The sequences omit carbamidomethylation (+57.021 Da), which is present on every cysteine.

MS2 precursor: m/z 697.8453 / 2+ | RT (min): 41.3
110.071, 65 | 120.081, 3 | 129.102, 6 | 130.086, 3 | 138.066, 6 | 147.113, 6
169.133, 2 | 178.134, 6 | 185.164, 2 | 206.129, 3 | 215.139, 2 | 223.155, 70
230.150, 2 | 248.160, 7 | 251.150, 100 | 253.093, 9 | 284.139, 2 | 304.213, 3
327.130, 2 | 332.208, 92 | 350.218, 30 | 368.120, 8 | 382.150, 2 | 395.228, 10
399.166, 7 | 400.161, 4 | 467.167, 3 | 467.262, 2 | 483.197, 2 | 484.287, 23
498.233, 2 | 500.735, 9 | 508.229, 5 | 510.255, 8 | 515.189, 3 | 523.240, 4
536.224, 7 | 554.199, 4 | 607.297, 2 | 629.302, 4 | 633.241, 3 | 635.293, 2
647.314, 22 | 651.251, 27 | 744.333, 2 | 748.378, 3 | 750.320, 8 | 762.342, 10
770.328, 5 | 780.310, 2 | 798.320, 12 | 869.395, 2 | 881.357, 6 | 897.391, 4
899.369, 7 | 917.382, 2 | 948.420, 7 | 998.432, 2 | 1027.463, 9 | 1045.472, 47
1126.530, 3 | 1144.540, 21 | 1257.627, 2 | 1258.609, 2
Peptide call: HLVPWN(deam)HDFTK, probability 99%
Modified residues: deamidation on N6 | Monoisotopic mass: 1393.6779 Da | Mass error: -1.3 ppm | Share of listed intensity explained: 85% | Protein match: Carbamoyl-phosphate synthase [ammonia], mitochondrial (CPS1, P31327) | Species: Homo sapiens | Observed mass: 1393.676 Da | Order taken from the database: none
Fragment annotation: 147.113 -> y1, 248.160 -> y2, 395.228 -> y3, 510.255 -> y4, 647.314 -> y5, 762.342 -> y6, 948.420 -> y7, 1045.472 -> y8, 523.240 -> y8^2, 1144.540 -> y9, 1257.627 -> y10, 251.150 -> b2, 350.218 -> b3, 748.378 -> b6, 500.735 -> b8^2, 129.102 -> y1-H2O, 130.086 -> y1-NH3, 230.150 -> y2-H2O, 629.302 -> y5-H2O, 744.333 -> y6-H2O, 1027.463 -> y8-H2O, 1126.530 -> y9-H2O, 332.208 -> b3-H2O, 223.155 -> a2, 253.093 -> internal-N(deam)H, 284.139 -> internal-PW, 368.120 -> internal-N(deam)HD, 399.166 -> internal-PWN(deam), 400.161 -> internal-HDF, 498.233 -> internal-VPWN(deam), 515.189 -> internal-N(deam)HDF, 536.224 -> internal-PWN(deam)H, 554.199 -> internal-WN(deam)HD, 651.251 -> internal-PWN(deam)HD, 798.320 -> internal-PWN(deam)HDF, 110.071 -> Imm-H, 120.081 -> Imm-F

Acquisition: Sample species: Homo sapiens. The sample: clinical group: histologically normal; time: adult; material: liver; extract: basic reversed-phase peptide fractionation; method: basic reversed-phase fractionation, LTQ Orbitrap Velos; fraction: 20. How were the ions fragmented? By HCD.